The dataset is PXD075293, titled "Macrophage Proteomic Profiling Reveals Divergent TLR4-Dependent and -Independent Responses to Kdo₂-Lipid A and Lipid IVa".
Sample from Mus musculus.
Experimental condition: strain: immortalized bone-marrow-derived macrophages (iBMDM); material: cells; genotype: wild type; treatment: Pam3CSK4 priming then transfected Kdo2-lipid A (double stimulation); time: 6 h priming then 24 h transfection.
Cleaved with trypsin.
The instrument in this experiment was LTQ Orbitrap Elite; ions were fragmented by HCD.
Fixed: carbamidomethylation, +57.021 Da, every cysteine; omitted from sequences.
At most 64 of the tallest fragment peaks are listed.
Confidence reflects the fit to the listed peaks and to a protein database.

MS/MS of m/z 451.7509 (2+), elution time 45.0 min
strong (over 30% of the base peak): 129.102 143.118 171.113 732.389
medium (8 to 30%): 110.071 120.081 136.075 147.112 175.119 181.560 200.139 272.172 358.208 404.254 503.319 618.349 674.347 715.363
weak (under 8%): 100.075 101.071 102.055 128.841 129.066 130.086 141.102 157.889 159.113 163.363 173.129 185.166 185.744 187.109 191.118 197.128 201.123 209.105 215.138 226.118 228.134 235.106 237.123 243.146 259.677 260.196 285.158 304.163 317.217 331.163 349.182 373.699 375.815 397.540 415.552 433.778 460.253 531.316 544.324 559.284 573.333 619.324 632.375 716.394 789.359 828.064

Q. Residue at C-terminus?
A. The residue is lysine (K).

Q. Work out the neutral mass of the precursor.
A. By the relation M = (m/z − 1.00728) × 2, M is 901.487 Da.

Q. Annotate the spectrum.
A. 147.112 = y1, 260.196 = y2, 317.217 = y3, 404.254 = y4, 503.319 = y5, 618.349 = y6, 732.389 = y7, 171.113 = b2, 285.158 = b3, 129.102 = y1-H2O, 130.086 = y1-NH3, 715.363 = y7-NH3, 143.118 = a2, 159.113 = int. VS-CO, 187.109 = int. VS

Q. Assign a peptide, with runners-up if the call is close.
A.
#1 AVNDVSGLK (confidence 99%)

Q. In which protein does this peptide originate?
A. Probable rRNA-processing protein EBP2 (Ebna1bp2, Q9D903), residues 46 to 54.